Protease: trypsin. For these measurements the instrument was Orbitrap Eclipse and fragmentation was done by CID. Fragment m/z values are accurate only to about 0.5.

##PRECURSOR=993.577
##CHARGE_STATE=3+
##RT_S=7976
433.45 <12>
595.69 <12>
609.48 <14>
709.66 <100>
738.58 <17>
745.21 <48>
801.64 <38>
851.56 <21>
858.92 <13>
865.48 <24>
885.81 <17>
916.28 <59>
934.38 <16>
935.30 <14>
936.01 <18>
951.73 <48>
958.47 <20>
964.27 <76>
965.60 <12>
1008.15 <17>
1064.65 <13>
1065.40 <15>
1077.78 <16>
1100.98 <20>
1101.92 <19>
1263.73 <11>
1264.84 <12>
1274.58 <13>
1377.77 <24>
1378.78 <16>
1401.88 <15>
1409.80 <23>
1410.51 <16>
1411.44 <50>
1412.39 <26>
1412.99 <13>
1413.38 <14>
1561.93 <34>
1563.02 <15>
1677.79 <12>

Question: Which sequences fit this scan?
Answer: {"(tmtpro)-QK(tmtpro)PGIGLDAINDALLLEASIYR": "99%"}

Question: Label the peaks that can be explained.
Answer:
ion	m/z
y5	609.48
y6 +E	738.58
y7 +L	851.56
y8 +L	964.27
y9 +L	1077.78
y11 +DA	1263.73
y12 +N	1377.77
y14 +AI	1561.93
b2 +(tmtpro)-QK(tmtpro)	865.48
b6++	595.69
b8++ +LD	709.66
b9++ +A	745.21
b10++ +I	801.64
b11++ +N	858.92
b12++ +D	916.28
b13++ +A	951.73
b14++ +L	1008.15
b15++ +L	1064.65
b1 or b2++	433.45
b19++ or y21-H2O++	1264.84
y12 iso1	1378.78
y14 iso1	1563.02